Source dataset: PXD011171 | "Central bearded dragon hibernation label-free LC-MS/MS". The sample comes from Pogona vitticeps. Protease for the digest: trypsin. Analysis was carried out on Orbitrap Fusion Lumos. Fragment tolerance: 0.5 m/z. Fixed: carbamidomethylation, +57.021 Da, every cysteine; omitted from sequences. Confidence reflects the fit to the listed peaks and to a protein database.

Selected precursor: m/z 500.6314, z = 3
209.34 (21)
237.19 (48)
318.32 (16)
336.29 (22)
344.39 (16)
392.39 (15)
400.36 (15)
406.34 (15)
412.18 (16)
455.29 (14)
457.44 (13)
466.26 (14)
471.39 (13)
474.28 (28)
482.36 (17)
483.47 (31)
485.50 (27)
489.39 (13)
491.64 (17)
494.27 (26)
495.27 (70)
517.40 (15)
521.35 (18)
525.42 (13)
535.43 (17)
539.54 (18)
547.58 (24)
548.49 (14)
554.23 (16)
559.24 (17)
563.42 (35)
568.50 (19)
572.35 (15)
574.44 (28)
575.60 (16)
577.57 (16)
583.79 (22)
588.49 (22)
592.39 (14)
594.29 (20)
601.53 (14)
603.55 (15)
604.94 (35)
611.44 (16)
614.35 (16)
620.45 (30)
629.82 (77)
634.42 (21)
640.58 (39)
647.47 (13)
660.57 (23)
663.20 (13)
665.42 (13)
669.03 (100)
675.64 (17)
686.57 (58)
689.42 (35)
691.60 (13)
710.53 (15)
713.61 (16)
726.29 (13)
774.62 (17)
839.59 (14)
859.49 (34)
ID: KLAAEKGIDLSQVK
How sure: confident, 99%
Close rivals: none close
Modifications: none | Formula: C66H118N18O21 | Share of listed intensity explained: 20% | Cleavages seen: 7 of 13 | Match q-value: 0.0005 | Organism: Pogona vitticeps | Precursor neutral mass: 1498.872 Da | Order not shown by the fragments: A4-E5, G7-I8, L10-K14
What each peak is:
m/z 574.44: y5
m/z 689.42: y6 +D
m/z 859.49: y8 +GI
m/z 494.27: y9(2+) +K
m/z 594.29: y11(2+) +AE
m/z 629.82: y12(2+) +A
m/z 686.57: y13(2+) +L
m/z 406.34: b8(2+)